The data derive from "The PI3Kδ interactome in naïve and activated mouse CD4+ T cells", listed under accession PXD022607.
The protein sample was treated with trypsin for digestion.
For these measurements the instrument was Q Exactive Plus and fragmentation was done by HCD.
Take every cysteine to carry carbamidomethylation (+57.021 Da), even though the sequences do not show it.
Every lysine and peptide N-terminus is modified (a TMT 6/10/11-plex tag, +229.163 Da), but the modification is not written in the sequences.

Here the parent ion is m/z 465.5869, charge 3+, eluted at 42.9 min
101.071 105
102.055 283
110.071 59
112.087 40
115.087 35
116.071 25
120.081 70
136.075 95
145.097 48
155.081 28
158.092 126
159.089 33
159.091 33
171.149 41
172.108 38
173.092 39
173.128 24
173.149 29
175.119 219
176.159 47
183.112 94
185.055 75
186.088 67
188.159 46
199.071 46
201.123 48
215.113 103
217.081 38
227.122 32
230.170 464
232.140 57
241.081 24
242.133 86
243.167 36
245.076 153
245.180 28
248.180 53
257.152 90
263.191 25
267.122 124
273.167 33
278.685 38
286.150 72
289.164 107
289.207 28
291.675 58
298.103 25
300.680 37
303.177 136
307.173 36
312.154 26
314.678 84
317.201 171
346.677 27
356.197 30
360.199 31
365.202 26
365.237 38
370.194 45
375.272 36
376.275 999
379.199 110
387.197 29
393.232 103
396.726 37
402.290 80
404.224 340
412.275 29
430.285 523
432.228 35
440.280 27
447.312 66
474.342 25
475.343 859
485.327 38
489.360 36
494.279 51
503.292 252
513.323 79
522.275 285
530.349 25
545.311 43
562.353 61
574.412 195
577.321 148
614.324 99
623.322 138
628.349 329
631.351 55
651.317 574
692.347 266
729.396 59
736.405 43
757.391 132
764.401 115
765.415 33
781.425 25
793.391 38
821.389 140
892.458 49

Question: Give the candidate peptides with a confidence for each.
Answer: YEELQVTAGR (confident)

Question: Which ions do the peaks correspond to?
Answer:
* 101.071 = Q immonium
* 102.055 = E immonium
* 112.087 = R-NH3 immonium
* 136.075 = Y immonium
* 158.092 = y1-NH3
* 175.119 = y1
* 215.113 = y2-NH3
* 230.170 = cleaved tag
* 232.140 = y2
* 286.150 = y3-NH3
* 303.177 = y3
* 307.173 = y6-H2O 2+
* 365.237 = a1
* 387.197 = y4-NH3
* 393.232 = b1
* 404.224 = y4
* 494.279 = a2
* 503.292 = y5
* 522.275 = b2
* 614.324 = y6-NH3
* 623.322 = a3
* 631.351 = y6
* 651.317 = b3
* 736.405 = a4
* 764.401 = b4
* 892.458 = b5

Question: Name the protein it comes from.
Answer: Keratin, type II cytoskeletal 75 (Krt75, Q8BGZ7), residues 347 to 356; the same sequence is also encoded elsewhere (other genes: 5).